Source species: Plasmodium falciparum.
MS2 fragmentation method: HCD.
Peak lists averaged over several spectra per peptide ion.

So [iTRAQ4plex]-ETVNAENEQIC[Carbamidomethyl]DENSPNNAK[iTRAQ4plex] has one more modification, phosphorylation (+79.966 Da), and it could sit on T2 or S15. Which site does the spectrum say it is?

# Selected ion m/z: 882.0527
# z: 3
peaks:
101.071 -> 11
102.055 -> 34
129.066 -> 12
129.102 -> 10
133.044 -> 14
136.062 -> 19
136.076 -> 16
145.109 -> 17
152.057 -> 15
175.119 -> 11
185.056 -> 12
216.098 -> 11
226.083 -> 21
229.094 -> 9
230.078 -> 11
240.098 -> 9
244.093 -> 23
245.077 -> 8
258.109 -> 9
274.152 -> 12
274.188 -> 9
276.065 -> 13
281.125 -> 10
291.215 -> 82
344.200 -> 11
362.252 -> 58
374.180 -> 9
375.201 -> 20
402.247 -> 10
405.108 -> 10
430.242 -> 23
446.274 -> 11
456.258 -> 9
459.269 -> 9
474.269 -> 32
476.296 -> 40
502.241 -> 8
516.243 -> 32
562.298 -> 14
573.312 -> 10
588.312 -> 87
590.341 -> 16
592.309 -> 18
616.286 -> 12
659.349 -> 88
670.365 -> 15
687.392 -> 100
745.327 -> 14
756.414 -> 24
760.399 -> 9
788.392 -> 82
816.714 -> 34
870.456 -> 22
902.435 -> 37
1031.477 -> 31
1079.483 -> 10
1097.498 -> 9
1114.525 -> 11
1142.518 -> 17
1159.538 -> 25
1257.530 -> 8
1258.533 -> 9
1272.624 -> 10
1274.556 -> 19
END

The answer is S15, corresponding to [iTRAQ4plex]-ETVNAENEQIC[Carbamidomethyl]DENS[Phospho]PNNAK[iTRAQ4plex]. S15 fits b4 at 588.312, b5 at 659.349 and b6 at 788.392; the alternative, T2, fails to.

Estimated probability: 0.99
Peaks accounted for: imm(Q) 101.07 | imm(E) 102.06 | imm(C(cam)) 133.04 | intact tag 145.11 | internal EN-28 216.10 | internal EN-18 226.08 | internal NN 229.09 | internal EQ-18 240.10 | internal EN 244.09 | internal DE 245.08 | internal EQ 258.11 | b1 274.15 | y1-17 274.19 | internal C[Carbamidomethyl]D 276.07 | y1 291.22 | y5(2+) 344.20 | y2 362.25 | b2 375.20 | internal C[Carbamidomethyl]DE 405.11 | a3 446.27 | b3-18 456.26 | y3-17 459.27 | b3 474.27 | y3 476.30 | y4-17 573.31 | b4 588.31 | y4 590.34 | b5 659.35 | y5-17 670.37 | y5 687.39 | y6-98 756.41 | a6 760.40 | b6 788.39 | y7-98 870.46 | b7 902.44 | b8 1031.48 | y9-98 1114.53 | b9-17 1142.52 | b9 1159.54 | b10 1272.62 | y10-98 1274.56